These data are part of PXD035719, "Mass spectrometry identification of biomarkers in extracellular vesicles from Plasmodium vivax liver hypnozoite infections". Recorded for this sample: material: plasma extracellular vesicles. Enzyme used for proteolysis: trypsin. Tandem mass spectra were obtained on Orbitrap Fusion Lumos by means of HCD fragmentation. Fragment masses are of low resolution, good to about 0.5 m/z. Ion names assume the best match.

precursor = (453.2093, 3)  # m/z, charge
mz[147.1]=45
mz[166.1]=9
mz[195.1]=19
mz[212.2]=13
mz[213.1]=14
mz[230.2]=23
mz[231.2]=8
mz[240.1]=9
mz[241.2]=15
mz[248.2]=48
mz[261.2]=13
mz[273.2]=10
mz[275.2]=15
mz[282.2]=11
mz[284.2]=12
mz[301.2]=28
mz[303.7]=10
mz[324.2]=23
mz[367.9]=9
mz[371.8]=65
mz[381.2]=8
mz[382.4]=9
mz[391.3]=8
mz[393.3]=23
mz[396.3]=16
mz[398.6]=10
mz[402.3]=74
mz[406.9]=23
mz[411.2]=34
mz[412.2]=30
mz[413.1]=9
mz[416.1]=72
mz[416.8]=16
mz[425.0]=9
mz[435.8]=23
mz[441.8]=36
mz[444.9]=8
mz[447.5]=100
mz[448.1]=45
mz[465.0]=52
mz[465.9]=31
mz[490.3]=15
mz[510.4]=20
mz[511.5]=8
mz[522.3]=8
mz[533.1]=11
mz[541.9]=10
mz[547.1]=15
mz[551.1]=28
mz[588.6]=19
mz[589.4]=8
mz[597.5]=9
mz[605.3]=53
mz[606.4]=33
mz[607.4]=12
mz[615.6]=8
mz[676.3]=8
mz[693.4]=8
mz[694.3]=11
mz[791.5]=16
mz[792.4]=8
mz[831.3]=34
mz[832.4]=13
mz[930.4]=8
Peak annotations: y(1) (147.1), y(2) (248.2), y(3) (411.2), y(4) (510.4), y(5)++ (324.2), y(7) (791.5), y(7)++ (396.3), y(8)++ (465.0), y(9)++ (522.3), y(10)++ (551.1), y(11)++ (615.6), b(5)++ (284.2), b(8)++ (425.0), y(3)-H2O (393.3), b(2)-H2O (240.1), b(2)-NH3 (241.2), a(2) or y(2)-H2O (230.2), y(6)++ or y(10)+++ (367.9), precursor-H2O+++ (447.5), y(4) 13C (511.5), y(7) 13C (792.4)
Potential peptides:
* QEGDHGSHVYTK - 0.99
Modifications: none; Formula: C57H84N18O21; Error: +0.2 ppm; Intensity explained: 37%; Bond coverage: 10 of 11; Termini: one end was not made by the enzyme; Order not fixed by the main ion series: G6-S7